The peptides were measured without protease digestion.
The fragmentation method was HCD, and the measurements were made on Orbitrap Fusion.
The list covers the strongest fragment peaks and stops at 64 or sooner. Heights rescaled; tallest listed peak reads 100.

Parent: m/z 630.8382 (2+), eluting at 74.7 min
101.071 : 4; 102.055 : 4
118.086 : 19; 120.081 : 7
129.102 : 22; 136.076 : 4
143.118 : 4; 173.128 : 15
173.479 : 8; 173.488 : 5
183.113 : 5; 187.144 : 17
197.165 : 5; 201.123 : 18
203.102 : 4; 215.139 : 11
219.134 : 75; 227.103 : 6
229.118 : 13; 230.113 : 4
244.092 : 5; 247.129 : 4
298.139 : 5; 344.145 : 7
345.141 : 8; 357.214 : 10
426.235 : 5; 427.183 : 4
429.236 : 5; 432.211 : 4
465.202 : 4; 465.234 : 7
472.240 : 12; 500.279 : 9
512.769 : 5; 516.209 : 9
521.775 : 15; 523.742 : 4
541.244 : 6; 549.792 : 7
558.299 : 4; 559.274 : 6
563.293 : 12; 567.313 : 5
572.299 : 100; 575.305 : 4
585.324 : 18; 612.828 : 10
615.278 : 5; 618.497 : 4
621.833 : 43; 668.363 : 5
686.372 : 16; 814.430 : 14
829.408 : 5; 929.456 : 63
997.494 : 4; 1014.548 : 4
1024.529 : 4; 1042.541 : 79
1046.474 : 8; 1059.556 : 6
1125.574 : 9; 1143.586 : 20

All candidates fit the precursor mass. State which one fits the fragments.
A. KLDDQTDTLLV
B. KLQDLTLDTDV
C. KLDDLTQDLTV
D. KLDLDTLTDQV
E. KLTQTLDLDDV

Option C: KLDDLTQDLTV. The number of matched b and y ions is 5 for A, 3 for B, 14 for C, 7 for D and 3 for E.

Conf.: confident
Assignments: 118.086 [y(1)] | 219.134 [y(2)] | 575.305 [y(5)] | 357.214 [b(3)] | 472.240 [b(4)] | 585.324 [b(5)] | 686.372 [b(6)] | 814.430 [b(7)] | 929.456 [b(8)] | 465.234 [b(8)^2] | 1042.541 [b(9)] | 521.775 [b(9)^2] | 1143.586 [b(10)] | 572.299 [b(10)^2] | 201.123 [y(2)-18] | 429.236 [y(4)-18] | 567.313 [b(5)-18] | 668.363 [b(6)-18] | 1024.529 [b(9)-18] | 512.769 [b(9)-18^2] | 1125.574 [b(10)-18] | 563.293 [b(10)-18^2] | 1014.548 [a(9)] | 621.833 [precursor-18^2] | 187.144 [int. LT-28] | 215.139 [int. LT] | 229.118 [int. LD] | 230.113 [int. TQ] | 244.092 [int. QD] | 344.145 [int. LDD] | 345.141 [int. TQD] | 101.071 [imm. Q]